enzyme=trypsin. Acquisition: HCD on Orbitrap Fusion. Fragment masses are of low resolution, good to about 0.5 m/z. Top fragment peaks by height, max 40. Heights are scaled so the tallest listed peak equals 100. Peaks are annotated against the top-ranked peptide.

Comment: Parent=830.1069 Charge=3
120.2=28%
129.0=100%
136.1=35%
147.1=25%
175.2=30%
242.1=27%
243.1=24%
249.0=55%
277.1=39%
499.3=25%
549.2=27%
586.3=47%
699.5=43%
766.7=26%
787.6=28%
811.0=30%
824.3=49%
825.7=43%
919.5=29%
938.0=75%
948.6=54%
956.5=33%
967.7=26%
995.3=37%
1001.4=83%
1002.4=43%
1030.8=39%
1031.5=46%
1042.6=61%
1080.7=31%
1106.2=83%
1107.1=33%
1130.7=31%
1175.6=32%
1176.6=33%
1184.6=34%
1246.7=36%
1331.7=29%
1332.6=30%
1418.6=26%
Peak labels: 136.1: Y immonium | 175.2: y1 | 499.3: b5 or y4 | 586.3: y5 | 699.5: y6 | 787.6: y22+++ | 824.3: precursor-H2O+++ | 938.0: y17++ | 956.5: y8 or b10 | 995.3: y18++ or b19++ | 1031.5: y19++ | 1080.7: y20++ | 1176.6: b12 | 1184.6: y10
Peptide candidates:
1) KTVVADGVGQ[Deamidated]GYKEVQEISPNLR (0.90)
Chemical formula: C108H178N30O37
Precursor error: +0.8 ppm
Matched intensity: 34%
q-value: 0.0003
Neutral mass: 2487.299 Da